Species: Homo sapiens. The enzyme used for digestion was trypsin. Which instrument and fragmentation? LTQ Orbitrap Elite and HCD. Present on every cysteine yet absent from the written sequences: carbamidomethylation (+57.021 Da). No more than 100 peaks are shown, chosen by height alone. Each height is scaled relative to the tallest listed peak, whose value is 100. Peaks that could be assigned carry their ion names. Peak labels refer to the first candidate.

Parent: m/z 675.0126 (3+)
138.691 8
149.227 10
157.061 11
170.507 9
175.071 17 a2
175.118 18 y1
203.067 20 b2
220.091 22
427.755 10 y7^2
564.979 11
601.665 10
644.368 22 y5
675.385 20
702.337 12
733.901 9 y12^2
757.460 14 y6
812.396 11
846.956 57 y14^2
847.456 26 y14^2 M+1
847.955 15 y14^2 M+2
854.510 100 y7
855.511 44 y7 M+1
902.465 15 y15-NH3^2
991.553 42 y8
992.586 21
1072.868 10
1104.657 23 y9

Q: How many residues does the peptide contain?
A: The peptide has 17 residues.

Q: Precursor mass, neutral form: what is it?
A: Mass (neutral) 2022.016 Da, computed as (m/z − 1.00728) × 3.

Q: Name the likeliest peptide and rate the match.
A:
1. SDQPENTFLHPIIQIDR - confident, 99%

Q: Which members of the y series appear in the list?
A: y1, y5, y6, y7, y8, y9, y12 and y14.

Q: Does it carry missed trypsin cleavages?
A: No.

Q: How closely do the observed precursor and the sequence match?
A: The deviation from the calculated m/z of 675.0130 is -0.5 ppm.

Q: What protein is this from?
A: Thyroxine-binding globulin (SERPINA7, P05543), residues 373 to 389.